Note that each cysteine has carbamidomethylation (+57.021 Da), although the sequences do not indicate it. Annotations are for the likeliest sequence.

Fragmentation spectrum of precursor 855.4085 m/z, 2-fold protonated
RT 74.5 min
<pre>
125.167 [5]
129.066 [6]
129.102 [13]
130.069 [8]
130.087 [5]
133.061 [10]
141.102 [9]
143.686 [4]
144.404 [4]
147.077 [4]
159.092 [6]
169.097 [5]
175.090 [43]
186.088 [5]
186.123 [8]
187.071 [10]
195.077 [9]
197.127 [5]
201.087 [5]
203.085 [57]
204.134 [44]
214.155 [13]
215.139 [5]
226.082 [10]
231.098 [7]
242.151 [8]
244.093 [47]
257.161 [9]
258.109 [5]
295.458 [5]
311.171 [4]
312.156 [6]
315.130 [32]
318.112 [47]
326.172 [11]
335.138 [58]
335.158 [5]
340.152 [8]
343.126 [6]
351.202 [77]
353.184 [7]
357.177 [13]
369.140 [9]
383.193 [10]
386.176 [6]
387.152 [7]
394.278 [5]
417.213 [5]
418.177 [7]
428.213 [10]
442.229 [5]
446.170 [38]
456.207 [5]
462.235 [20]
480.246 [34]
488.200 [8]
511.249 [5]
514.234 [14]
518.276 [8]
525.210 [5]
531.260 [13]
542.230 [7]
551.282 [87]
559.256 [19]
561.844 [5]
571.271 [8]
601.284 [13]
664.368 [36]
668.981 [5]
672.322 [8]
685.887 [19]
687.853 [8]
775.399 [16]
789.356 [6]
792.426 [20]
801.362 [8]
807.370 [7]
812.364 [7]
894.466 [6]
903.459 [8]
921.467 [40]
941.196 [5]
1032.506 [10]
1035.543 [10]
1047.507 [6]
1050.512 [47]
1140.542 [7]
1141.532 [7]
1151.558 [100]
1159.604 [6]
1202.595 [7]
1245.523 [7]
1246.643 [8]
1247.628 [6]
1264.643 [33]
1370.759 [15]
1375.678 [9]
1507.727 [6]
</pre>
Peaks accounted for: -
Candidate: unidentified
Neutral mass: 1708.802 Da

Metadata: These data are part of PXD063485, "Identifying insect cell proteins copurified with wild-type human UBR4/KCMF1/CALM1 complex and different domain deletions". The sample was prepared from Trichoplusia ni. Recorded for this sample: strain: High Five cells; material: purified recombinant human UBR4/KCMF1/CALM1 complex with copurified insect proteins; extract: HisTrap affinity and size-exclusion purification. Proteolysis: trypsin. Mass spectrometer Orbitrap Exploris 480, fragmentation HCD.